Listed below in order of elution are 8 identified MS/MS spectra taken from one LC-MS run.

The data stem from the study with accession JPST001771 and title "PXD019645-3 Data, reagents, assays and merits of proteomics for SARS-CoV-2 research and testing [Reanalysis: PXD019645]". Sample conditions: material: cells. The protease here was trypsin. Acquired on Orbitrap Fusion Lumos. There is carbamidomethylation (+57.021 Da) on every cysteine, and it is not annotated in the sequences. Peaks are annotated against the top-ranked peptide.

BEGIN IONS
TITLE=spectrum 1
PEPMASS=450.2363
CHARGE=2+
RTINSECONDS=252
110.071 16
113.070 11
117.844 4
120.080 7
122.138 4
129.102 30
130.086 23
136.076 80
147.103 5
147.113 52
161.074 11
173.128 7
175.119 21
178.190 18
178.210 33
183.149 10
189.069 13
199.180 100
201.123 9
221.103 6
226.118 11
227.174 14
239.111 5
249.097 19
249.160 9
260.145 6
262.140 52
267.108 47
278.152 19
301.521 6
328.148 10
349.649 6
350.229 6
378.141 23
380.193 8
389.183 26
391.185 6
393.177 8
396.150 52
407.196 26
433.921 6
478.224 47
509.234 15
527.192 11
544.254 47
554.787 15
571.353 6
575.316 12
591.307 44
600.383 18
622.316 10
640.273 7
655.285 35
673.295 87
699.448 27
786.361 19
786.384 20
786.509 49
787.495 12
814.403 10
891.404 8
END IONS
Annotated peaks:
110.071	imm(H)
129.102	y1-H2O
130.086	y1-NH3
147.113	y1
199.180	a2
227.174	b2
278.152	y2
328.148	y5-H2O²⁺
378.141	HEE-H2O internal
380.193	IHE internal
389.183	y3-H2O
396.150	HEE internal
407.196	y3
509.234	IHEE internal
527.192	HEEM internal
622.316	b5
655.285	y5-H2O
673.295	y5
786.384	y6
Sequences that fit:
1. IIHEEMK [95%]
Mass error: -0.2 ppm | Matched intensity: 44% | Order not fixed by the main ion series: H3-E4

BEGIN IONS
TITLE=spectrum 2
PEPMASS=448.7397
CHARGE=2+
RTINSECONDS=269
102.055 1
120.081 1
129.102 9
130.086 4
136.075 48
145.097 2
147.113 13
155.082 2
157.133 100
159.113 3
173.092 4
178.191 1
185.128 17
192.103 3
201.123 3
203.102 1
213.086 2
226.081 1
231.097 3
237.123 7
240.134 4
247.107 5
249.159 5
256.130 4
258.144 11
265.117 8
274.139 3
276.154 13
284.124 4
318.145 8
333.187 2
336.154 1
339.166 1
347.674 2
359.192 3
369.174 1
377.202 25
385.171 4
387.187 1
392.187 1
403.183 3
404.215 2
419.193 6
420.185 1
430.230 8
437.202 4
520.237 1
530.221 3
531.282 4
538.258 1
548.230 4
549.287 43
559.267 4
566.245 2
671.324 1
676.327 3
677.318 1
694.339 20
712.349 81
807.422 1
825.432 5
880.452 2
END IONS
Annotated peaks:
102.055	imm(E)
129.102	y1-H2O
130.086	y1-NH3
136.075	imm(Y)
145.097	TA-CO internal
147.113	y1
155.082	TA-H2O internal
157.133	a2
173.092	TA internal
185.128	b2
203.102	TE-CO internal
213.086	TE-H2O internal
231.097	TE internal
237.123	YT-CO internal
247.107	YT-H2O internal
256.130	TAT-H2O internal
258.144	y2-H2O
265.117	YT internal
274.139	TAT internal
276.154	y2
318.145	YTA-H2O internal
336.154	YTA internal
347.674	y6-H2O²⁺
359.192	y3-H2O
377.202	y3
403.183	TATE internal
404.215	y7-H2O²⁺
430.230	y4-H2O
437.202	YTAT internal
549.287	y5
694.339	y6-H2O
712.349	y6
807.422	y7-H2O
825.432	y7
Sequences that fit:
1. ALYTATEK [99%]
Mass error: -0.3 ppm | Matched intensity: 87% | Order not fixed by the main ion series: T4-A5

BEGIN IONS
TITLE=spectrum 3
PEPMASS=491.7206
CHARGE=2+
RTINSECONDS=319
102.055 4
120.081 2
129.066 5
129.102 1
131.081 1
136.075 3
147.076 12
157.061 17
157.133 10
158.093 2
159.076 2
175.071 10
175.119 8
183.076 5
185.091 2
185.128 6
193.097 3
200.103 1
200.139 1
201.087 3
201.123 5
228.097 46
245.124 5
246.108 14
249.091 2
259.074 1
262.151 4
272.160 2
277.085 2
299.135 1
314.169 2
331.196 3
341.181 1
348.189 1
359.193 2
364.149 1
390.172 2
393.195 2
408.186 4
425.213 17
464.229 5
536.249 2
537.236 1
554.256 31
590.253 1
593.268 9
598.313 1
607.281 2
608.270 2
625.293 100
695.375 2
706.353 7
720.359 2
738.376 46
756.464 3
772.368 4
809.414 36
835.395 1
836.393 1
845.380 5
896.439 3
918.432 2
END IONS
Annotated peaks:
102.055	imm(E)
158.093	y1-NH3
175.119	y1
245.124	y2-NH3
249.091	a2
259.074	b2-H2O
262.151	y2
277.085	b2
390.172	b3
393.195	y3
464.229	y4
590.253	b5
593.268	y5
706.353	y6
835.395	y7
Sequences that fit:
1. M(+15.99)ELEAMSR [90%]
Mass error: +0.7 ppm | Matched intensity: 11% | Order not fixed by the main ion series: none

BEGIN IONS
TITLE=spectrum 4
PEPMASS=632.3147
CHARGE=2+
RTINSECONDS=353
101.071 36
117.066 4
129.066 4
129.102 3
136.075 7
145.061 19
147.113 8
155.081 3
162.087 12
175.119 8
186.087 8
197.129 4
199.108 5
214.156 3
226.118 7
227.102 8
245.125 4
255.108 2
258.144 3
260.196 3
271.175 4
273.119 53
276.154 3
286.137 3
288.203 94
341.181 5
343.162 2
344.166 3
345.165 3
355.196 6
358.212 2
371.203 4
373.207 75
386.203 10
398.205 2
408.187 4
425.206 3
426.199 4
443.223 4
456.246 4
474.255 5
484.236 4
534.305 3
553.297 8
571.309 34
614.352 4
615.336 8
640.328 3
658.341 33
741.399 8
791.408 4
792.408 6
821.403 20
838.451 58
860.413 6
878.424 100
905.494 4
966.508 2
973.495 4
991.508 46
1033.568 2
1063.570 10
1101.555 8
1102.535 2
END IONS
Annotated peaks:
101.071	imm(Q)
117.066	a2
129.102	y1-H2O
136.075	imm(Y)
145.061	b2
147.113	y1
186.087	GQ internal
199.108	PT internal
227.102	PE internal
245.125	a3
255.108	b3-H2O
258.144	y2-H2O
273.119	b3
276.154	y2
355.196	y3-H2O
373.207	y3
386.203	b4
426.199	b5-NH3
443.223	b5
456.246	y4-H2O
474.255	y4
553.297	y5-H2O
571.309	y5
640.328	y6-H2O
658.341	y6
821.403	y7
860.413	y8-H2O
878.424	y8
973.495	y9-H2O
991.508	y9
1101.555	y10-H2O
1102.535	y10-NH3
Sequences that fit:
1. SGQLGYSPTPEK [99%]
Mass error: +0.4 ppm | Matched intensity: 65% | Order not fixed by the main ion series: S1-G2

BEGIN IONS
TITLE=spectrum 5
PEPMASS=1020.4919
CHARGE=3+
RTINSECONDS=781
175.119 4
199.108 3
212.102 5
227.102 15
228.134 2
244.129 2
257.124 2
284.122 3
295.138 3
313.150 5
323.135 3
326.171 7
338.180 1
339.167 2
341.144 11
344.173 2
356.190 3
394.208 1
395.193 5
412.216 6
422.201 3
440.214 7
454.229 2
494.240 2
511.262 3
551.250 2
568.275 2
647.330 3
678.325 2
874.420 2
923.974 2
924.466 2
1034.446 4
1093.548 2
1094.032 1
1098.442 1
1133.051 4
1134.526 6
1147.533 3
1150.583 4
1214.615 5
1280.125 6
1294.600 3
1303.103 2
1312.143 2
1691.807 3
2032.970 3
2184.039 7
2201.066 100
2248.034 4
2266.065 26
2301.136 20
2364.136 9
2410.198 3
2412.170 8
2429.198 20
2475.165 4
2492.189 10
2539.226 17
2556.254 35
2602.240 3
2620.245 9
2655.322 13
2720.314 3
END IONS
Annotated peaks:
175.119	y1
212.102	b3
284.122	GPE internal
313.150	a4
323.135	b4-H2O
326.171	PEV internal
341.144	b4
344.173	y2-NH3
356.190	VQQ internal
412.216	a5
422.201	b5-H2O
440.214	b5
454.229	PEVQ internal
511.262	PAGER internal
551.250	b6-NH3
568.275	b6
647.330	y5
678.325	b7-H2O
874.420	y8-CH4SO
1034.446	y9-CH4SO
1098.442	y9
1147.533	y10-CH4SO
1294.600	y11-CH4SO
2032.970	y17-CH4SO
2201.066	y19-CH4SO
2248.034	y19-NH3
2364.136	y20
2475.165	y21-NH3
2492.189	y21
2556.254	y22-CH4SO
2602.240	y22-H2O
2620.245	y22
2655.322	y23-CH4SO
Sequences that fit:
1. GGPEVQQVPAGERPLWFICSGM(+15.99)GTQWR [90%]
Mass error: -0.1 ppm | Matched intensity: 60% | Order not fixed by the main ion series: G1-P3, V8-I18, C19-M22, G23-W26

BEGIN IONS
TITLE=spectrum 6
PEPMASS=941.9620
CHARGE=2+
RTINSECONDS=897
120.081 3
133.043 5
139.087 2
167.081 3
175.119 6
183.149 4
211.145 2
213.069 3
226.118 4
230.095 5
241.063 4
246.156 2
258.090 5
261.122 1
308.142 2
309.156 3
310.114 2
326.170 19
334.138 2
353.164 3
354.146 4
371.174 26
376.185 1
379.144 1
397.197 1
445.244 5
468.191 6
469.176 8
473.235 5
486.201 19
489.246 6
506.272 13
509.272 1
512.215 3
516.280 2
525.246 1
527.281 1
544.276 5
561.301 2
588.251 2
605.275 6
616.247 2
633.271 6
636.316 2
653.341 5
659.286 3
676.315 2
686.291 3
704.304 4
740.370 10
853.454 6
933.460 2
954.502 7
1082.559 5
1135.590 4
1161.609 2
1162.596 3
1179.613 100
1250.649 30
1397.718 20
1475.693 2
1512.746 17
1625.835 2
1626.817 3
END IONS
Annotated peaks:
120.081	imm(F)
133.043	a1
175.119	y1
183.149	PL-CO internal
211.145	PL internal
226.118	PQ internal
230.095	a2
246.156	y2
258.090	b2
261.122	PY internal
326.170	PLD internal
334.138	DFA internal
353.164	b3-H2O
371.174	b3
376.185	LDF internal
445.244	LSFP internal
468.191	b4-H2O
473.235	PLDF internal
486.201	b4
489.246	y4-NH3
506.272	y4
527.281	PQTLS internal
544.276	PLDFA internal
605.275	a5
633.271	b5
636.316	y5-NH3
653.341	y5
676.315	a6
686.291	b6-H2O
704.304	b6
740.370	y6
853.454	y7
954.502	y8
1082.559	y9
1161.609	y10-H2O
1162.596	y10-NH3
1179.613	y10
1250.649	y11
1397.718	y12
1512.746	y13
1625.835	y14
Sequences that fit:
1. CPLDFAPQTLSFPYAR [99%]
Mass error: +0.6 ppm | Matched intensity: 86% | Order not fixed by the main ion series: C1-P2, P13-Y14

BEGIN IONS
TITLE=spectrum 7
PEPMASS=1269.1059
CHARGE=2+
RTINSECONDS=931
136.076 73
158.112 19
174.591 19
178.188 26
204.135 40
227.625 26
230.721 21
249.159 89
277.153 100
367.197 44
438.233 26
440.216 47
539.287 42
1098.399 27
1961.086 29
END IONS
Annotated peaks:
136.076	imm(Y)
204.135	y2
249.159	a2
277.153	b2
367.197	y3
438.233	y4
440.216	b3
539.287	b4
Sequences that fit:
1. YLYVTDLATQNWCELQTAYGK [90%]
Mass error: +1.1 ppm | Matched intensity: 73% | Order not fixed by the main ion series: Y1-L2, T5-T17, G20-K21

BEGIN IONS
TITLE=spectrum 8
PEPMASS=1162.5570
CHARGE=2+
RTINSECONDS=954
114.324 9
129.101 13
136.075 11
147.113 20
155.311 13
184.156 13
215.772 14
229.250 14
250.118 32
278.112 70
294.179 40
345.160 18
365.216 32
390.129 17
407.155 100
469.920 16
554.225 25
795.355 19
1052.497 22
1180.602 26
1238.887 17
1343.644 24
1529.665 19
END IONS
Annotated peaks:
129.101	y1-H2O
136.075	imm(Y)
147.113	y1
250.118	a2
278.112	b2
294.179	y2
345.160	LCA internal
365.216	y3
390.129	b3-NH3
407.155	b3
554.225	b4
795.355	b6
1052.497	y9
1180.602	y10
1343.644	y11
Sequences that fit:
1. NYEFLQWYKDDLCALAFK [99%]
Mass error: +0.5 ppm | Matched intensity: 80% | Order not fixed by the main ion series: N1-Y2, L5-Q6, D10-L15